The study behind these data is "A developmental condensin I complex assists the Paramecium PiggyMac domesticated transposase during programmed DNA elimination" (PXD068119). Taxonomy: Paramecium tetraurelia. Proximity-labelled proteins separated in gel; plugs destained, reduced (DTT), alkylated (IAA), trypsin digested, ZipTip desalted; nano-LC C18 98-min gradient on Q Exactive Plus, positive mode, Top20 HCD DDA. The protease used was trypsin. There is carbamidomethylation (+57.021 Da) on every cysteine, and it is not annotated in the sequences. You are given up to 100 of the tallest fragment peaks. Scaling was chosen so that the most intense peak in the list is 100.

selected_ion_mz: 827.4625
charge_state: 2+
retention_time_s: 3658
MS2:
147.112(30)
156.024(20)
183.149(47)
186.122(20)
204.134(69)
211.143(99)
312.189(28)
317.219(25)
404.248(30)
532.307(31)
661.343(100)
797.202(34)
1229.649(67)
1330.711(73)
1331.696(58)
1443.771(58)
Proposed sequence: IPITNNNIIEQSLGK
Certainty: 99%
Mods: none | Formula: C72H124N20O24 | Monoisotopic mass: 1652.9097 Da | Error: +0.4 ppm | Matched intensity: 86% | Backbone bonds with an ion: 9 of 14 | Measured neutral mass: 1652.910 Da | Order not fixed by the main ion series: I1-P2, N5-I9
Fragment matches:
- 147.112: y1
- 204.134: y2
- 317.219: y3
- 404.248: y4
- 532.307: y5
- 661.343: y6
- 1229.649: y11
- 1330.711: y12
- 1443.771: y13
- 211.143: b2
- 186.122: y2-H2O
- 183.149: a2
- 312.189: int(PIT)